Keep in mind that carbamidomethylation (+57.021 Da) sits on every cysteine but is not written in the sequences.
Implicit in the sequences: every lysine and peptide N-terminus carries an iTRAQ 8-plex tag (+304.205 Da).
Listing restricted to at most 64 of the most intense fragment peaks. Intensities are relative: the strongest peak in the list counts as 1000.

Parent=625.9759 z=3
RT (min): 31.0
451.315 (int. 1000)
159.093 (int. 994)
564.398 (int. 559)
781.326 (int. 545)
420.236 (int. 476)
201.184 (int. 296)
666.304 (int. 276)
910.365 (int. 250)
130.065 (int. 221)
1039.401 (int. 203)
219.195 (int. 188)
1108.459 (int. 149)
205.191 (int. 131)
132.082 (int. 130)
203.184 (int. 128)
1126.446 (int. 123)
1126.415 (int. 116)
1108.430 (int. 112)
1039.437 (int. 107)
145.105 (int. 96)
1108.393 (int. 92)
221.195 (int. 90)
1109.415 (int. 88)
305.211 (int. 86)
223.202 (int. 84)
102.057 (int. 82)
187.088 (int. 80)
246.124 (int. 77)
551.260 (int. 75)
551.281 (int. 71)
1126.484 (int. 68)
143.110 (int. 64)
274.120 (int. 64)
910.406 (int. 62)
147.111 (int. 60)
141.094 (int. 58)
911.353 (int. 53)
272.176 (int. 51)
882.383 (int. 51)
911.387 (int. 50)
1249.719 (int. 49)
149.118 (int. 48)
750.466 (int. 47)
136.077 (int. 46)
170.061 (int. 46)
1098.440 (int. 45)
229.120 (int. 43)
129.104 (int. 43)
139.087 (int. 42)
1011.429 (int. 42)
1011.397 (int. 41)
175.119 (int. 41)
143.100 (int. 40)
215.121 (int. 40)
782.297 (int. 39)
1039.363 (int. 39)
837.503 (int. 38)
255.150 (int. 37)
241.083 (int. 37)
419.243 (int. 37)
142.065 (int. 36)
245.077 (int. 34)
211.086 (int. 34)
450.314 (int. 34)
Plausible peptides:
1. DMDDEESWIK (99%)
PTMs: only the fixed ones; Formula: C67[13C]14H126N18[15N]2O28S; Theoretical neutral mass: 1874.9182 Da; Share of listed intensity explained: 57%; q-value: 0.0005; Species: Felis catus; Stretches of unproven order: none
Identified fragments:
imm(W): 159.09
int(DE): 245.08
tag ion: 305.21
b1: 420.24
y1: 451.32
b2: 551.28
y2: 564.40
b3: 666.30
y3: 750.47
b4: 781.33
y4: 837.50
b5: 910.37
b6: 1039.40
b7-18: 1108.43
b7: 1126.45

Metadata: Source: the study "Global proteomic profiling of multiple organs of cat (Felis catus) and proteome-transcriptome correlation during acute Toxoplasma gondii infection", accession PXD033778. Derived from Felis catus. Sample details: time: 7 days post-infection. enzyme=trypsin. Data acquired on TripleTOF 5600.